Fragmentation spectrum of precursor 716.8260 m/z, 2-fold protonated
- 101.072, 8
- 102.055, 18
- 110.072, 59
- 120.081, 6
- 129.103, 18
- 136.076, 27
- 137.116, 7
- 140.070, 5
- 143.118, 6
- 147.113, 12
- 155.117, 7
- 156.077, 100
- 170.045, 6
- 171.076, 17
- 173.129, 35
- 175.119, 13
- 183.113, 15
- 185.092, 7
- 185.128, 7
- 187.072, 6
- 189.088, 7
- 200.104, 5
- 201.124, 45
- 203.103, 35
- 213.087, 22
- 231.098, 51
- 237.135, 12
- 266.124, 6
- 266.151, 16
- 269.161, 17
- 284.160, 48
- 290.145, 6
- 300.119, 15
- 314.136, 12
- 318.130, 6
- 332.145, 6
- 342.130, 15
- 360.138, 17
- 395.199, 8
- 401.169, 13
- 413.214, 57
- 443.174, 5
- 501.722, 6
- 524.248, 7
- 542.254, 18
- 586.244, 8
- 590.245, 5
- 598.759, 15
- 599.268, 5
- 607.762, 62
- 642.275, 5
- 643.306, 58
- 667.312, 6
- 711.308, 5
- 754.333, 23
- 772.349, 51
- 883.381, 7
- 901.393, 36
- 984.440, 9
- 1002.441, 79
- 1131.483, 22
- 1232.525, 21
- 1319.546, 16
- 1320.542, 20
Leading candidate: ISTETEETEGSLH
Est. probability: 99%
Matched intensity: 78%; Protein: Ubiquitin carboxyl-terminal hydrolase 15 (USP15, Q9Y4E8); Species: Homo sapiens; Stretches of unproven order: I1-S2, G10-S11
Assignments: 102.055 [immonium E], 110.072 [immonium H], 156.077 [y1], 171.076 [int. ST-H2O], 173.129 [a2], 183.113 [b2-H2O], 187.072 [int. EG], 189.088 [int. ST], 201.124 [b2], 203.103 [int. TE-CO], 213.087 [int. TE-H2O], 231.098 [int. TE], 269.161 [y2], 284.160 [b3-H2O], 300.119 [int. STE-H2O], 314.136 [int. TET-H2O], 318.130 [int. STE], 332.145 [int. TET], 342.130 [int. ETE-H2O], 360.138 [int. ETE], 395.199 [y4-H2O], 413.214 [y4], 501.722 [y9(2+)], 524.248 [y5-H2O], 542.254 [y5], 607.762 [y11-H2O(2+)], 643.306 [y6], 754.333 [y7-H2O], 772.349 [y7], 883.381 [y8-H2O], 901.393 [y8], 1002.441 [y9], 1131.483 [y10], 1232.525 [y11]

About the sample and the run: The sample originates from Homo sapiens. Experimental condition: material: formalin-fixed paraffin-embedded tumor tissue; clinical group: diffuse large B-cell lymphoma; mixed: patient tumor and super-SILAC cell line standard; extract: tryptic peptides, strong anion exchange fractionation. Frag. method: HCD.